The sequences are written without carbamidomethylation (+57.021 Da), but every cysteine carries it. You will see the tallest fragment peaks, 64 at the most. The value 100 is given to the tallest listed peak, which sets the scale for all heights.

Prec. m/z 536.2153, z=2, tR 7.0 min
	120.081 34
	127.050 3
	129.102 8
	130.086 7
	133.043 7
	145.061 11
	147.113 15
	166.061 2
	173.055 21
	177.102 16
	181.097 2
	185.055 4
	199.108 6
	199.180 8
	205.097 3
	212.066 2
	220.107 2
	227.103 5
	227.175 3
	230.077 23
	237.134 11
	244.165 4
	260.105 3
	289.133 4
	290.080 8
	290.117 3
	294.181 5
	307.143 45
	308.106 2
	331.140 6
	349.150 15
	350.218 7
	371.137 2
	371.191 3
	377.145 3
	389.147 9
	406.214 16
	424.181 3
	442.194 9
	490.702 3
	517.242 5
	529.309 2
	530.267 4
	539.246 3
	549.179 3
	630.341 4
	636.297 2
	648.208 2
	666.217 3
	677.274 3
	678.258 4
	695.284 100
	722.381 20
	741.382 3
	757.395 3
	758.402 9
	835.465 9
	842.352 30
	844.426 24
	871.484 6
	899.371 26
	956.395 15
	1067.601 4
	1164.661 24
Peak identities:
| m/z | ion |
|---|---|
| 147.113 | y1 +K |
| 307.143 | y2 +C |
| 406.214 | y3 +V |
| 695.284 | y5 +CE |
| 842.352 | y6 +F |
| 899.371 | y7 +G |
| 956.395 | y8 +G |
| 173.055 | b2 +DG |
| 230.077 | b3 +G |
| 377.145 | b4 +F |
| 666.217 | b6 +CE |
| 129.102 | y1-H2O |
| 130.086 | y1-NH3 |
| 289.133 | y2-H2O |
| 290.117 | y2-NH3 |
| 517.242 | y4-H2O |
| 677.274 | y5-H2O |
| 678.258 | y5-NH3 |
| 212.066 | b3-H2O |
| 648.208 | b6-H2O |
| 145.061 | a2 |
| 349.150 | a4 |
| 177.102 | internal-GF-CO |
| 205.097 | internal-GF |
| 260.105 | internal-VC |
| 290.080 | internal-CE |
| 308.106 | internal-FC |
| 371.137 | internal-CEV-H2O |
| 389.147 | internal-CEV |
| 549.179 | internal-CEVC |
| 120.081 | imm. F |
| 133.043 | imm. C(cam) |
Ranked matches:
1. DGGFCEVCK (confidence 99%)
Formula: C43H66N12O16S2; Monoisotopic mass: 1070.4161 Da; Precursor error: -0.1 ppm; Intensity explained: 69%; Cleavages seen: 7 of 8; Residues whose order the peaks leave open: C5-E6

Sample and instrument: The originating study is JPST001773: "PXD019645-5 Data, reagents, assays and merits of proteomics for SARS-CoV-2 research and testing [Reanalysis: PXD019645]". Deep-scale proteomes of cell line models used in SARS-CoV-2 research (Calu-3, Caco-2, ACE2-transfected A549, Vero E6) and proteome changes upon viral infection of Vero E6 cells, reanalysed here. Enzyme: trypsin. Note that the instrument was Orbitrap Fusion Lumos.